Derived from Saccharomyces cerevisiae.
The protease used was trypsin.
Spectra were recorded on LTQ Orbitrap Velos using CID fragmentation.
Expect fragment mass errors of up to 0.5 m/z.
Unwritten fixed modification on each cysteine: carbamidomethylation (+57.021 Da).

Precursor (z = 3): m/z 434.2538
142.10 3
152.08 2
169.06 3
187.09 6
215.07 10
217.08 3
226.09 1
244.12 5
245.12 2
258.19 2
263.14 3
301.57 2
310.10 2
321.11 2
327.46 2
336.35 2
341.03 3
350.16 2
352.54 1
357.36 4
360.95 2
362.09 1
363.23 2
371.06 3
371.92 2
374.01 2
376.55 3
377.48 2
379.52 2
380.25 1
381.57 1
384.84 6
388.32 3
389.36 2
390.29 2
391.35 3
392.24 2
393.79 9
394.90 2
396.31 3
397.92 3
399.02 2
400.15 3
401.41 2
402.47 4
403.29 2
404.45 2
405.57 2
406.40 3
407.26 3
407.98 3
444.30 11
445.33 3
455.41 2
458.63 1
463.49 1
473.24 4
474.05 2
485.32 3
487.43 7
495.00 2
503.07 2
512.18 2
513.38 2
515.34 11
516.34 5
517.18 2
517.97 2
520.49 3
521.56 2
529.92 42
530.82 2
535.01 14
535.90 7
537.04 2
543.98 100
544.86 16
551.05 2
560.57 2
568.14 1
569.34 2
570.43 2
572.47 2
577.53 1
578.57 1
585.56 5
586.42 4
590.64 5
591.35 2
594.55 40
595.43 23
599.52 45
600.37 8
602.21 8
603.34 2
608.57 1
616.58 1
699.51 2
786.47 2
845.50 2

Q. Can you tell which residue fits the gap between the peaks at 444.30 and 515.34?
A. A gap of 71.04 fits alanine (A), residue mass 71.04.

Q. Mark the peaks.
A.
m/z 244.12: y2 +PK
m/z 444.30: y4 +SL
m/z 515.34: y5 +A
m/z 487.43: y9 2+
m/z 543.98: y10 2+ +L
m/z 594.55: y11 2+ +T
m/z 215.07: b2 +LT
m/z 699.51: b6
m/z 393.79: b7 2+ +S
m/z 535.01: y10-H2O 2+
m/z 187.09: a2
m/z 445.33: y4 iso1
m/z 516.34: y5 iso1

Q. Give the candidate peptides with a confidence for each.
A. LTLKNESASLPK (confidence 0.99)